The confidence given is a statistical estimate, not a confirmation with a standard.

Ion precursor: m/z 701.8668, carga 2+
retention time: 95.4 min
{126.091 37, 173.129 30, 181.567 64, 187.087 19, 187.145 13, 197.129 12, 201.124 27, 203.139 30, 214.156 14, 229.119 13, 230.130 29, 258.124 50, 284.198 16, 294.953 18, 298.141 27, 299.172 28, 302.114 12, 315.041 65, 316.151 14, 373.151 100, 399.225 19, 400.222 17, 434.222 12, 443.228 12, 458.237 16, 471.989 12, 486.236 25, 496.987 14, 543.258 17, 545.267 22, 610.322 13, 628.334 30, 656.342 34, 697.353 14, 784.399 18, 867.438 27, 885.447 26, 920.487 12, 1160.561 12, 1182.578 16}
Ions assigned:
203.139 → y2 +LA
258.124 → b2 +AW
373.151 → b3 +D
486.236 → b4 +I
656.342 → b5 +K(ac)
784.399 → b6 +Q
885.447 → b7 +T
443.228 → b7 2+
867.438 → b7-H2O
434.222 → b7-H2O 2+
1182.578 → b10-H2O
230.130 → a2
298.141 → int LDS-H2O
316.151 → int LDS
399.225 → int DIK(ac)
400.222 → int K(ac)QT
126.091 → immonium K(ac)-NH3
Best match: AWDIK(ac)QTLDSLA [confident]
Mods: acetylation on K5
Error: +3.6 ppm
Share of listed intensity explained: 50%
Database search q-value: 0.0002
Taxon: Saccharomyces cerevisiae
Precursor neutral mass: 1401.719 Da

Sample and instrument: Organism of origin: Saccharomyces cerevisiae. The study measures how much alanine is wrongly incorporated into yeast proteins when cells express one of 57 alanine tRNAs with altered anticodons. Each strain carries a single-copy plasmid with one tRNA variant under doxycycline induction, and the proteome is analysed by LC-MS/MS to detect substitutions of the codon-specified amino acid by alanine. Sample conditions: material: cells; medium: medium lacking leucine and uracil. Protein digestion was performed with trypsin. Which instrument and fragmentation? Orbitrap Eclipse and HCD.